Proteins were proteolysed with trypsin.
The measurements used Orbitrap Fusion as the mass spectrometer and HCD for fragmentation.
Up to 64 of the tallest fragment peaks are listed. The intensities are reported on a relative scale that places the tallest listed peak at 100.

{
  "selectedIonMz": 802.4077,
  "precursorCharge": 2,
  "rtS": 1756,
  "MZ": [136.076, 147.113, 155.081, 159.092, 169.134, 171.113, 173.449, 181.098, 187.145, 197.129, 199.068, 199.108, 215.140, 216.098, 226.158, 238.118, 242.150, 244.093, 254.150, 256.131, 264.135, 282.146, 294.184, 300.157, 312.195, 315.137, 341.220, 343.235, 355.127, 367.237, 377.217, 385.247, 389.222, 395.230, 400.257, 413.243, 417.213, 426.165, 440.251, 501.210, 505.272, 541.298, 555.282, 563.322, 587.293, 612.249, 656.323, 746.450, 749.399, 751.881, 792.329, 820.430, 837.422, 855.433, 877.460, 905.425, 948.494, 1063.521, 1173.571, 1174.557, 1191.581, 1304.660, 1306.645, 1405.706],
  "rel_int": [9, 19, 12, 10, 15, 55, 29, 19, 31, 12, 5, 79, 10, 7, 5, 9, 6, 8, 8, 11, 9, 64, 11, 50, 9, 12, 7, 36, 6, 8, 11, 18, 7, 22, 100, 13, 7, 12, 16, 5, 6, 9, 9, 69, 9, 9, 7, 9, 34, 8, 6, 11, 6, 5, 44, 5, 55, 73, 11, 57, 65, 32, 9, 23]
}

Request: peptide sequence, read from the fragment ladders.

The precursor at m/z 802.4077, charge 2+, has a neutral mass of 1602.801 Da.

For the y series, read from the C-terminus and start from water plus a proton (19.018):
y1 147.113: +128.095 = K
y3 343.235: +196.122 = a gap consistent with P + V
y4 400.257: +57.022 = G
y5 563.322: +163.065 = Y
y6 749.399: +186.077 = W
y7 820.430: +71.031 = A
y8 877.460: +57.030 = G
y9 948.494: +71.034 = A
y10 1063.521: +115.027 = D
y11 1191.581: +128.060 = Q
y12 1304.660: +113.079 = L/I
y13 1405.706: +101.046 = T
Between the last y ion and the whole peptide (MH+): 198.10 = a gap consistent with P + T

b ladder from the N-terminus, baseline proton = 1.007:
b2 199.108: +198.101 = a gap consistent with P + T
b3 300.157: +101.049 = T
b4 413.243: +113.086 = L/I
b5 541.298: +128.055 = Q
b6 656.323: +115.025 = D
b? 855.433: +199.110 = a gap consistent with A + Q

That gives <198.101>TLQDAGAWYG<196.122>K; these steps do not settle the rest. Mass does not tell L from I, so L stands for either.

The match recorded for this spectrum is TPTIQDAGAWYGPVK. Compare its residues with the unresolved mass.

The gap of 198.101 is TP, calculated 198.100.
The gap of 196.122 is PV, calculated 196.121.
Calculated mass 1602.804 Da; observed 1602.801 Da.

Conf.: near certain, 99%
Marked peaks: immonium Y = 136.076, y1 = 147.113, internal GP = 155.081, immonium W = 159.092, internal PV-CO = 169.134, a2 = 171.113, b2-H2O = 181.098, internal TI-CO = 187.145, internal PV = 197.129, b2 = 199.108, internal TI = 215.140, internal QD-CO = 216.098, internal IQ = 242.150, internal QD = 244.093, internal GPV = 254.150, b3-H2O = 282.146, internal PTI-H2O = 294.184, b3 = 300.157, internal PTI = 312.195, y3 = 343.235, a4 = 385.247, b4-H2O = 395.230, y4 = 400.257, b4 = 413.243, internal YGPV = 417.213, internal PTIQ = 440.251, b5 = 541.298, y5 = 563.322, y11-H2O^2 = 587.293, b6 = 656.323, y6 = 749.399, y14^2 = 751.881, y7 = 820.430, b9-H2O = 837.422, b9 = 855.433, y8 = 877.460, y9 = 948.494, y10 = 1063.521, y11-H2O = 1173.571, y11-NH3 = 1174.557, y11 = 1191.581, y12 = 1304.660, y13 = 1405.706